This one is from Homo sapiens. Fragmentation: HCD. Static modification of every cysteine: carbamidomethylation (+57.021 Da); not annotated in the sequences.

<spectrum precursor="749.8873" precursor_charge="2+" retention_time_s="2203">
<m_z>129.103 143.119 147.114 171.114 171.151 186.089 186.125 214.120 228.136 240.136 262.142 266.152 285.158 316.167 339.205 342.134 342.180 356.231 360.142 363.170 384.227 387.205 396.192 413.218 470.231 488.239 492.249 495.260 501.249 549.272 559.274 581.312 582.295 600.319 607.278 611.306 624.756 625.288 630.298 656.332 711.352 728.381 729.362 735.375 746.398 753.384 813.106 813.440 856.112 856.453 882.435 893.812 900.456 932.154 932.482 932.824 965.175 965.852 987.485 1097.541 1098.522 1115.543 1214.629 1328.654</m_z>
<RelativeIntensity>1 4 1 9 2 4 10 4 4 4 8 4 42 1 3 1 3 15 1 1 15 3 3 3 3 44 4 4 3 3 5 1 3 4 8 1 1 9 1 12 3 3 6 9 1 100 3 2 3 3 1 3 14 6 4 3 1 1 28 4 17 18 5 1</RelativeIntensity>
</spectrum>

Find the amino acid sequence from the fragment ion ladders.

Precursor m/z 749.8873 at 2+ works out to 1497.760 Da neutral mass.

Starting from water plus a proton (19.018), the y series reads from the C-terminus:
y1 147.114: +128.096 = K
y2 262.142: +115.028 = D
y4 488.239: +226.097 = possibly E + P
y5 559.274: +71.035 = A
y6 656.332: +97.058 = P
y7 753.384: +97.052 = P
y8 900.456: +147.072 = F
y9 987.485: +87.029 = S
y10 1115.543: +128.058 = Q
y12 1328.654: +213.111 = possibly G + R, or N + V
Delta (MH+ - last y): 170.11 = possibly A + V, or G + L/I

Reading from the N-terminal end, the b series starts at a proton (1.007):
b2 171.114: +170.107 = possibly A + V, or G + L/I
b3 285.158: +114.044 = N
b4 384.227: +99.069 = V

Partial sequence: [170.107]NVQSFPPA[226.097]DK.

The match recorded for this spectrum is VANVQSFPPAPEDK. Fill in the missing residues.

VA weighs 170.106, for the gap of 170.107.
PE weighs 226.095, for the gap of 226.097.
Total: 1497.746 Da calculated, 1497.760 Da from the precursor.

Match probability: 0.99
Matched peaks:
- 753.384: y7
- 488.239: y4
- 285.158: b3
- 987.485: y9
- 1115.543: y10
- 1098.522: y10-NH3
- 356.231: a4
- 384.227: b4
- 900.456: y8
- 656.332: y6
- 186.125: NV-CO internal
- 735.375: y7-H2O
- 171.114: b2
- 262.142: y2
- 607.278: PPAPED internal
- 729.362: b7-NH3
- 559.274: y5
- 143.119: a2
- 214.120: NV internal
- 266.152: PPA internal
- 1097.541: y10-H2O
- 495.260: b5-NH3
- 492.249: PPAPE internal
- 228.136: VQ internal
- 186.089: AN internal
- 342.180: NVQ internal
- 413.218: ANVQ internal
- 582.295: b6-NH3
- 470.231: y4-H2O
- 549.272: y10-H2O++
- 728.381: b7-H2O
- 342.134: PED internal
- 882.435: y8-H2O
- 147.114: y1
- 129.103: y1-H2O
- 363.170: QSF internal
- 1328.654: y12
- 581.312: b6-H2O